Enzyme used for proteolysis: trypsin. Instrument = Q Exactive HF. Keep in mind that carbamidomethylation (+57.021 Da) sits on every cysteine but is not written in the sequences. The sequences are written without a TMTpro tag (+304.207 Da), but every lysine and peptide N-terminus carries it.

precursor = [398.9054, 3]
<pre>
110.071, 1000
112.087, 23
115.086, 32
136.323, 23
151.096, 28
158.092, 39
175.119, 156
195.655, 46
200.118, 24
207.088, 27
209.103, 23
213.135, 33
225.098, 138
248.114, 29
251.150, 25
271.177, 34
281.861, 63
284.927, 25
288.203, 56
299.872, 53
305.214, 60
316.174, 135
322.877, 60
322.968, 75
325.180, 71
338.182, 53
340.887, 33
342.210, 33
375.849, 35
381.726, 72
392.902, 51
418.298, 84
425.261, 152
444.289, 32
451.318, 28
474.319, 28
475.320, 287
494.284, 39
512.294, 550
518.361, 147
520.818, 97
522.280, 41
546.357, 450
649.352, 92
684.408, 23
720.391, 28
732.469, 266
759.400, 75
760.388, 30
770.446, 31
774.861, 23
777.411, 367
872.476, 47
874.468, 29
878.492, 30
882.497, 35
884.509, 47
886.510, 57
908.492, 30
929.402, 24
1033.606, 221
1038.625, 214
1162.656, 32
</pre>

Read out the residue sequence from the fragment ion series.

With m/z 398.9054 and charge 3+, the precursor has a neutral mass of 1193.694 Da.

y ladder, read from the C-terminal end, beginning with water plus a proton (19.018):
y1 175.119: +156.101 = R
y2 288.203: +113.084 = L/I
y3 425.261: +137.058 = H
y4 512.294: +87.033 = S
y5 649.352: +137.058 = H
y6 720.391: +71.039 = A
y7 777.411: +57.020 = G
What is left from the last y ion to MH+: 417.29 = L/I with the terminal +304.21

From the N-terminus, the b series, with one proton (1.007) as its origin:
b1 418.298: +417.291 = L/I with the terminal +304.21
b2 475.320: +57.022 = G
b3 546.357: +71.037 = A
b5 770.446: +224.089 = a gap that could be H + S
How far from the last b ion to MH+ minus water? 406.25 = an unassigned stretch

The match is IGAHSHIR (calculated mass 1193.695 Da). The masses do not tell L from I, so that choice is not read from the ladders.

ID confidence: 99%
Peak labels:
- immonium H, 110.071
- y4, 512.294
- b3, 546.357
- y7, 777.411
- b2, 475.320
- y1, 175.119
- y3, 425.261
- a3, 518.361
- internal HS, 225.098
- y5-H2O++, 316.174
- y5, 649.352
- b1, 418.298
- y7-H2O, 759.400
- y5++, 325.180
- intact tag, 305.214
- y2, 288.203
- internal SHI, 338.182
- p-H2O+++, 392.902
- y4-H2O, 494.284
- y1-NH3, 158.092
- y2-NH3, 271.177
- y3++, 213.135
- b4++, 342.210
- b5, 770.446
- y7-NH3, 760.388
- y6, 720.391
- internal HS-H2O, 207.088
- internal HI, 251.150
- immonium R-NH3, 112.087
- internal AH, 209.103